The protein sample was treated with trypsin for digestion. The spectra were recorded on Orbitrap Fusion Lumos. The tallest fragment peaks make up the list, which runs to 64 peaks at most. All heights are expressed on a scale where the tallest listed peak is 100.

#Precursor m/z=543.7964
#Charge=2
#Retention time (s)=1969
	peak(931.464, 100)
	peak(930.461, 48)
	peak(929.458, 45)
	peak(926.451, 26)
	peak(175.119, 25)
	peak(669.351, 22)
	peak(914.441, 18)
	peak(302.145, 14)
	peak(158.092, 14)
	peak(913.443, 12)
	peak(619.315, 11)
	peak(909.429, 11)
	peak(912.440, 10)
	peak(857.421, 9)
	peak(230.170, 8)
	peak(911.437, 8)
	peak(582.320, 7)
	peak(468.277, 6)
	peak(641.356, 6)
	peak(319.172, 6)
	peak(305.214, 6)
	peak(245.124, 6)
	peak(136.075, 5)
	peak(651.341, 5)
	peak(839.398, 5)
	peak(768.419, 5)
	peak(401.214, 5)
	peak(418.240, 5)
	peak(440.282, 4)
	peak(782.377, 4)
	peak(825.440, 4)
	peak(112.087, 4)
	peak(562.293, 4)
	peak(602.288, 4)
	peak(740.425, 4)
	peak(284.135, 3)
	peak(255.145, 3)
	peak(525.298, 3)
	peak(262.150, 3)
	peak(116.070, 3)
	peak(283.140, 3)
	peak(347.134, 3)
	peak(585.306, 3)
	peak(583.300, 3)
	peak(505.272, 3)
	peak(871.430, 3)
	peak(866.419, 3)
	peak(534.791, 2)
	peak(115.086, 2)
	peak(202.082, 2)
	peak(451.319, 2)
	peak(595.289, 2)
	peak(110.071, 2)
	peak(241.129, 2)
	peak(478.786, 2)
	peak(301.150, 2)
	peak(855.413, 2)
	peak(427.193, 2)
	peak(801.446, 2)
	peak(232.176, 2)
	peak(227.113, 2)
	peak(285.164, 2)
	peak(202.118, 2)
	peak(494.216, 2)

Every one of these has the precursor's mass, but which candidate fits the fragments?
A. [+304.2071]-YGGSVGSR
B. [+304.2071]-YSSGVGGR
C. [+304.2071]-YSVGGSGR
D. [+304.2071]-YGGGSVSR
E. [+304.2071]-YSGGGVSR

Option: A; peptide: [+304.2071]-YGGSVGSR.

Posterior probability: 0.99
Peak identities:
  175.119 y1
  669.351 b4
  302.145 y3-NH3
  158.092 y1-NH3
  619.315 y7
  582.320 b3
  468.277 b1
  641.356 a4
  319.172 y3
  305.214 whole tag
  245.124 y2-NH3
  136.075 imm(Y)
  651.341 b4-H2O
  768.419 b5
  401.214 y4-NH3
  418.240 y4
  440.282 a1
  825.440 b6
  112.087 imm(R-NH3)
  562.293 y6
  602.288 y7-NH3
  740.425 a5
  525.298 b2
  262.150 y2
  505.272 y5
  534.791 parent-H2O++
  202.082 int(GGS)
  301.150 int(GGSV)